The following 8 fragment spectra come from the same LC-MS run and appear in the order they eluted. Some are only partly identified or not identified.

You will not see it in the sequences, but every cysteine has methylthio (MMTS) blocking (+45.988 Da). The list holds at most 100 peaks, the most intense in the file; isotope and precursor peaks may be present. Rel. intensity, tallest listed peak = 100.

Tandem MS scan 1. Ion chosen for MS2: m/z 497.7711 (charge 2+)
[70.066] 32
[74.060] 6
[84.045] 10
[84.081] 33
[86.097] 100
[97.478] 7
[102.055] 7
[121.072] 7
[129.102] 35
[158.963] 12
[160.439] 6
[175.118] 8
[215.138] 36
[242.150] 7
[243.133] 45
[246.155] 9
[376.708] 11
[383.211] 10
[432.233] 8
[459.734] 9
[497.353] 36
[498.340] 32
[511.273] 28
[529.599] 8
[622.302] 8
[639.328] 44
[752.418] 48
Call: LEIQQHAR
Conf.: fairly high, 90%
Chemical formula: C42H71N15O13 | Monoisotopic mass: 993.5356 Da | Precursor neutral mass: 993.528 Da | Stretches of unproven order: L1-E2
Interpreted peaks: [(175.118, "y1"), (246.155, "y2"), (383.211, "y3"), (511.273, "y4"), (639.328, "y5"), (752.418, "y6"), (376.708, "y6(2+)"), (243.133, "b2"), (622.302, "y5-NH3"), (432.233, "y7-H2O(2+)"), (215.138, "a2"), (242.150, "int. IQ"), (84.045, "E-H2O immonium"), (86.097, "L/I immonium"), (102.055, "E immonium")]

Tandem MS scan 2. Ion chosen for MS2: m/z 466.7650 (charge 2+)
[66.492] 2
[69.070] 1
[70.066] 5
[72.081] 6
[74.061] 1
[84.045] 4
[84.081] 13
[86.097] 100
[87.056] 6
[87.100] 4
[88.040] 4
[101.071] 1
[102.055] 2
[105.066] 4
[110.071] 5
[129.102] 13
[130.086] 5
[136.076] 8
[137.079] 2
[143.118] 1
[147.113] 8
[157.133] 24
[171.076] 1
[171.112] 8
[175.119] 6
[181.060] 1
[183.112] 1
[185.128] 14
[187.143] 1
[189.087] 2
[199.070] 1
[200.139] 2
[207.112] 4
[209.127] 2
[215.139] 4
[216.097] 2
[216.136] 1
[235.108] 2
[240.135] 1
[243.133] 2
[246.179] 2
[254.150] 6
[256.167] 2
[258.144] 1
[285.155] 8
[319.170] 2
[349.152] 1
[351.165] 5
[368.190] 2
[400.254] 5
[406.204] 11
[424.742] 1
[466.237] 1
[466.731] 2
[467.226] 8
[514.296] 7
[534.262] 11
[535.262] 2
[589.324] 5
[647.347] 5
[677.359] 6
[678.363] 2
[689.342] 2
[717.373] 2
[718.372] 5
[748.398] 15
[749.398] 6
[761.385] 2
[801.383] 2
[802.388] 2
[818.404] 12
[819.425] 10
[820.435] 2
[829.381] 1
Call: none found
Precursor neutral mass: 931.515 Da

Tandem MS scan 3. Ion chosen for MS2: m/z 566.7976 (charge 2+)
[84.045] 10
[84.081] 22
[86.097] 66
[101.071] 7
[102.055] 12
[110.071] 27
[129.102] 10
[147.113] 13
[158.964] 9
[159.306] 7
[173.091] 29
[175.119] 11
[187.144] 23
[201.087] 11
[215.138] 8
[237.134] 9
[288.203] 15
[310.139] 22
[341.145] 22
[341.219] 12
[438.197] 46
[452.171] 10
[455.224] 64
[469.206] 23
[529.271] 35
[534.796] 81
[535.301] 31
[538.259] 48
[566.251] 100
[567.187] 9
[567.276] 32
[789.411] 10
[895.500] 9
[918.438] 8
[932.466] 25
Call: no peptide assigned
Precursor neutral mass: 1131.581 Da

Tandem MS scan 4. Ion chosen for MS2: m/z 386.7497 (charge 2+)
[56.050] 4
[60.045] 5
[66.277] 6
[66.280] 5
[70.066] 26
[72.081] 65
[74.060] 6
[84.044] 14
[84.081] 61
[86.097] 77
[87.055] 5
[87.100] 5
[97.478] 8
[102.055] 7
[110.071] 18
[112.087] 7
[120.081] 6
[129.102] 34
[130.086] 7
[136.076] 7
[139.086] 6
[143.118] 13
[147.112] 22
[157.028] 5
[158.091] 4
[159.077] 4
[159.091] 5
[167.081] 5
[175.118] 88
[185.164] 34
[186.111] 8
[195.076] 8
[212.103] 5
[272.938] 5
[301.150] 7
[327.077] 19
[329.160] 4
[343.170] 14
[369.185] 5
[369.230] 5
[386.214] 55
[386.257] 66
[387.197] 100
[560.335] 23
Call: unknown
Precursor neutral mass: 771.485 Da

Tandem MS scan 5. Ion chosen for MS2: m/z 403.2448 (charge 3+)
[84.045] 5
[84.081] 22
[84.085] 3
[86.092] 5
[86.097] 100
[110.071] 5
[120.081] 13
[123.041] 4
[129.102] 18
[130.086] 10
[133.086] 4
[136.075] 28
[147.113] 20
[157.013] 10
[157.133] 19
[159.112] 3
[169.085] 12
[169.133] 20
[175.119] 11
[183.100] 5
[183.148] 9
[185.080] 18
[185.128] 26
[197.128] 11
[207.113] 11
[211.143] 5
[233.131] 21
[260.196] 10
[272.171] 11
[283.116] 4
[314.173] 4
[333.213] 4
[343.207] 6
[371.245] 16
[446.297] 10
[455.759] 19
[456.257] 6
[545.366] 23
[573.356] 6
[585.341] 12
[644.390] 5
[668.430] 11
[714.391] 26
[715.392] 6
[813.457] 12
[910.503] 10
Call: no peptide assigned
Precursor neutral mass: 1206.713 Da

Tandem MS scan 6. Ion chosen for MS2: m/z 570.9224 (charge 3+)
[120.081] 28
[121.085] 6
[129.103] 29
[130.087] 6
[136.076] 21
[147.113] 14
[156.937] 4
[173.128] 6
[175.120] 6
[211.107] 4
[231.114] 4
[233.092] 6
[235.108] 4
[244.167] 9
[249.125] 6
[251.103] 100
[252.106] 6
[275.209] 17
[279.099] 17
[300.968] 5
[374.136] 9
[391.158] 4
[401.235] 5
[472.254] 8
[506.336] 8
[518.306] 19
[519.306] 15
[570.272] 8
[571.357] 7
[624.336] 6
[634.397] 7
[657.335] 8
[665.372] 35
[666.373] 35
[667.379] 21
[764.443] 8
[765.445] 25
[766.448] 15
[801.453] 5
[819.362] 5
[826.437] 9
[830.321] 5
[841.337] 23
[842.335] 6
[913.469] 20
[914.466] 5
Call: DYEFDQSTTSFDKK
Conf.: fairly high, 90%
Chemical formula: C75H107N17O29 | Monoisotopic mass: 1709.7421 Da | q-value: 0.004 | Protein match: Medium-chain fatty acid ethyl ester synthase/esterase 2 (EHT1, P38295) | Precursor neutral mass: 1709.745 Da | Stretches of unproven order: D1-Y2, E3-Q6, S10-D12
Interpreted peaks: [(147.113, "y1"), (275.209, "y2"), (624.336, "y5"), (826.437, "y7"), (913.469, "y8"), (279.099, "b2"), (129.103, "y1-H2O"), (130.087, "y1-NH3"), (251.103, "a2"), (235.108, "int. SF"), (120.081, "F immonium"), (136.076, "Y immonium"), (121.085, "F immonium+i"), (252.106, "a2+i"), (914.466, "y8+i")]

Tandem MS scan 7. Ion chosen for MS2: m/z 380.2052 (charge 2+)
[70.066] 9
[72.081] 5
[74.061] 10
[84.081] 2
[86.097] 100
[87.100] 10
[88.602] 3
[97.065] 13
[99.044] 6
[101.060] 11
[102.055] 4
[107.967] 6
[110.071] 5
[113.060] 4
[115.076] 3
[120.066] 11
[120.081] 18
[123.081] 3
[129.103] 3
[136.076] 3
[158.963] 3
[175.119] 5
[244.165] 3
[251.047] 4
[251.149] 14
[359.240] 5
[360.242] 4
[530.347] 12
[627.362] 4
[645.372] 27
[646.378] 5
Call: none found
Precursor neutral mass: 758.396 Da

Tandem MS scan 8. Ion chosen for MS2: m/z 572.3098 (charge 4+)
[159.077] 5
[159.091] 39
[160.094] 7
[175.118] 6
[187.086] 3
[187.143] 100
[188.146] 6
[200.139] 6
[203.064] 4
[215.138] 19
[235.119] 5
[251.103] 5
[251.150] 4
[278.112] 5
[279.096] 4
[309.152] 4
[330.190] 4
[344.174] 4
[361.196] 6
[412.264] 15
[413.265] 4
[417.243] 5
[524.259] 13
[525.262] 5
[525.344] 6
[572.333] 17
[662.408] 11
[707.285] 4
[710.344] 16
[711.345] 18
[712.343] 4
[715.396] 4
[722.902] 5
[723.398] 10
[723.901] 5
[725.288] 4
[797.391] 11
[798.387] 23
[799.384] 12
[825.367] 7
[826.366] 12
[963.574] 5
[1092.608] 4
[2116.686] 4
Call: unidentified
Precursor neutral mass: 2285.210 Da

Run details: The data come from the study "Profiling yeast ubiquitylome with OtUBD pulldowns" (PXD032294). Organism(s): Saccharomyces cerevisiae. Sample details: material: whole cell lysate, affinity pulldown eluate; medium: YPD; time: mid-exponential phase. Digestion was done with trypsin. Analysis was carried out on Q Exactive.